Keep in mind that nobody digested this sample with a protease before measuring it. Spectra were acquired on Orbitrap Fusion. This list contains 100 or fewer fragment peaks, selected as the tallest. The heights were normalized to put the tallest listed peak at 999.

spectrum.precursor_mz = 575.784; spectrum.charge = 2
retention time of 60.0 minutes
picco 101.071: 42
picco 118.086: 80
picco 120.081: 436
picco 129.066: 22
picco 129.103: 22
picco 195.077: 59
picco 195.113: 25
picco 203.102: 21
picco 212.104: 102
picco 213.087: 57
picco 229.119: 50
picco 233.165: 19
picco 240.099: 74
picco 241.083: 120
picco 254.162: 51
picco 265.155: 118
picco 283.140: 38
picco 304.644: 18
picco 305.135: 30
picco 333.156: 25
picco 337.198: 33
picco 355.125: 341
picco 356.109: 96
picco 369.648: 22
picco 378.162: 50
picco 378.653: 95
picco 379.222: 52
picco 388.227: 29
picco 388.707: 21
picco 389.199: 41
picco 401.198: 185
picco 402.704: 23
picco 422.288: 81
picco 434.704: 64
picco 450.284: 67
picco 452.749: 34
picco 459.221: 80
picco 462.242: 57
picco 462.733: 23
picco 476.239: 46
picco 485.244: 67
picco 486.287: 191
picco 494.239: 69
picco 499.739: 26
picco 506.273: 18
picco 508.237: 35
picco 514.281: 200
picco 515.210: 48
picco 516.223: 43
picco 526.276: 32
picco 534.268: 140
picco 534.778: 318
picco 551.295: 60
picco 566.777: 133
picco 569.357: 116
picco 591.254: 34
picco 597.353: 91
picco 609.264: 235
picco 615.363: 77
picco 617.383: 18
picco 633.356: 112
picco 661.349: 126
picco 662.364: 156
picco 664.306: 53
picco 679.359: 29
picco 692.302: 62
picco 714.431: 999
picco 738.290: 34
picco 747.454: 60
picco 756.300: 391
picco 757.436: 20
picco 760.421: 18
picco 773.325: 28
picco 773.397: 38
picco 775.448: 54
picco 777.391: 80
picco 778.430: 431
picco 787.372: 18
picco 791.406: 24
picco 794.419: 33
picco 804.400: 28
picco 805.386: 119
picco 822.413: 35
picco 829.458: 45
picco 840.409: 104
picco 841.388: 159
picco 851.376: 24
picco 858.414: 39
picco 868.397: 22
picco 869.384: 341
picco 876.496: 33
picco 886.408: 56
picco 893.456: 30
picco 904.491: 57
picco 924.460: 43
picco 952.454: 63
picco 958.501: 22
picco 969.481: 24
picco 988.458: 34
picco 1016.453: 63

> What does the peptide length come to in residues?
It contains 9 residues.

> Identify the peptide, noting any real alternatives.
QEDPRM(ox)LFV (prob. 0.99)

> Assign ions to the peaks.
101.071 a1, 118.086 y1, 120.081 F immonium, 240.099 b2-H2O, 241.083 b2-NH3, 265.155 y2, 304.644 b5-H2O^2+, 305.135 b5-NH3^2+, 355.125 b3-H2O, 356.109 b3-NH3, 378.162 b6-H2O^2+, 378.653 b6-NH3^2+, 401.198 int. PRM(ox), 434.704 b7-H2O^2+, 508.237 b8-H2O^2+, 514.281 int. PRM(ox)L, 516.223 int. DPRM(ox), 566.777 parent-H2O^2+, 609.264 b5-NH3, 661.349 int. PRM(ox)LF, 714.431 y6-CH4SO, 756.300 b6-NH3, 773.325 b6, 778.430 y6, 822.413 b7-CH4SO, 829.458 y7-CH4SO, 858.414 a7, 868.397 b7-H2O, 869.384 b7-NH3, 886.408 b7, 893.456 y7, 958.501 y8-CH4SO, 969.481 b8-CH4SO, 1016.453 b8-NH3
Another precursor seems to contribute: RTFEKIEEV (2+, m/z 575.81): 534.268 b4, 662.364 b5, 775.448 b6, 904.491 b7